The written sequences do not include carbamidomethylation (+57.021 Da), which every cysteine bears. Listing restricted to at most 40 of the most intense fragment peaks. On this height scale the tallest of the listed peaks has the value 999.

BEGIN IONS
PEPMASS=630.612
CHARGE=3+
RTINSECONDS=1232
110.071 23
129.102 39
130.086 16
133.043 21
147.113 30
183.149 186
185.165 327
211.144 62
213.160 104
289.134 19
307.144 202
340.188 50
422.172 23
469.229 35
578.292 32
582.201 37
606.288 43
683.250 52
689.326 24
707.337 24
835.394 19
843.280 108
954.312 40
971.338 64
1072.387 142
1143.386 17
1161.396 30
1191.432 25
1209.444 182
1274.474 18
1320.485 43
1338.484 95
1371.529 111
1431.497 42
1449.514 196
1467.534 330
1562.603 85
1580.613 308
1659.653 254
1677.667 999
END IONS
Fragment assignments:
147.113	y1
307.144	y2
422.172	y3
582.201	y4
683.250	y5
843.280	y6
971.338	y7
1072.387	y8
1209.444	y9
1338.484	y10
1467.534	y11
1580.613	y12
1677.667	y13
213.160	b2
129.102	y1-H2O
130.086	y1-NH3
289.134	y2-H2O
954.312	y7-NH3
1191.432	y9-H2O
1320.485	y10-H2O
1449.514	y11-H2O
1562.603	y12-H2O
1659.653	y13-H2O
185.165	a2
183.149	int PI-CO
211.144	int PI
340.188	int PIE
469.229	int PIEE
606.288	int PIEEH
707.337	int PIEEHT
110.071	immonium H
133.043	immonium C(cam)
Candidate peptides:
  IVPIEEHTQCTCDCK, probability 99%
Modifications: only the fixed ones
Explained intensity: 93%
Bond coverage: 13 of 14
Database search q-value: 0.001
Protein match: Uncharacterized protein LOC408666 (408666, A0A7M7M3X6)
Protein positions: 188-202
Organism: Apis mellifera
Measured neutral mass: 1888.814 Da

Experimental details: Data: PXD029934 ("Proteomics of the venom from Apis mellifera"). Species of origin: Apis mellifera. Proteo-transcriptomic and comparative genomic study of the origin of bee venom genes across hymenopteran genomes. This dataset holds a single shotgun proteomics run of crude honeybee venom used to validate transcriptome-predicted venom proteins. Cleaved with trypsin. MS used: Q Exactive HF-X.